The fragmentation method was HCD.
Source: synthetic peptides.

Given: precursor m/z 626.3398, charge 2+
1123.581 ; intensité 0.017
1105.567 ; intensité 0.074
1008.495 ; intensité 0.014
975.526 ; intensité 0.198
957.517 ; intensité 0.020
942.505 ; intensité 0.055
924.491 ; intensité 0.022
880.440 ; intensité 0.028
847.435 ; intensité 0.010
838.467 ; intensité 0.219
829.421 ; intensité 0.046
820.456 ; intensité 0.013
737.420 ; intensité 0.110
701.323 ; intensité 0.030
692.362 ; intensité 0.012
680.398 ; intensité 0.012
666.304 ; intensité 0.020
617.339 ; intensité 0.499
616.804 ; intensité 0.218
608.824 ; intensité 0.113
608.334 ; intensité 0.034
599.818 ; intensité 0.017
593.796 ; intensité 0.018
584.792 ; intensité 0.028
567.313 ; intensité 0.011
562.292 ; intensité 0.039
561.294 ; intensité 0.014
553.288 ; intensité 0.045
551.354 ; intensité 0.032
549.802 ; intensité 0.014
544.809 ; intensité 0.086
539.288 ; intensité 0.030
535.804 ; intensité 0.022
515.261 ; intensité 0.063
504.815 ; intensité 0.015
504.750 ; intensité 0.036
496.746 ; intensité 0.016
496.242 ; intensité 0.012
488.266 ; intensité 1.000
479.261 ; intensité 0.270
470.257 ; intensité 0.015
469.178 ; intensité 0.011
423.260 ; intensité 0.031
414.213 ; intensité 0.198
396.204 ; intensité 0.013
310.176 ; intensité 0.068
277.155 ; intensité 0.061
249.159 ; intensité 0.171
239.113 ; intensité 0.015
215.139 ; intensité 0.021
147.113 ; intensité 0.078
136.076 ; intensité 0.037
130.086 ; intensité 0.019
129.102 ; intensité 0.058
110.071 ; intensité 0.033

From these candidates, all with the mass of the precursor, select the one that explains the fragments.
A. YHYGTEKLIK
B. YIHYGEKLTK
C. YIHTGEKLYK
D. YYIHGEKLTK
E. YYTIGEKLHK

It is C, YIHTGEKLYK.

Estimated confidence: confident
Marked peaks: 110.071 = immonium H, 129.102 = y1-H2O, 130.086 = y1-NH3, 136.076 = immonium Y, 147.113 = y1, 239.113 = internal-HT, 249.159 = a2, 277.155 = b2, 310.176 = y2, 396.204 = b3-H2O, 414.213 = b3, 423.260 = y3, 479.261 = y8-H2O²⁺, 488.266 = y8²⁺, 515.261 = b4, 535.804 = y9-H2O²⁺, 544.809 = y9²⁺, 551.354 = y4, 553.288 = b9²⁺, 617.339 = prec-H2O²⁺, 680.398 = y5, 701.323 = b6, 737.420 = y6, 820.456 = y7-H2O, 829.421 = b7, 838.467 = y7, 924.491 = b8-H2O, 942.505 = b8, 957.517 = y8-H2O, 975.526 = y8, 1105.567 = b9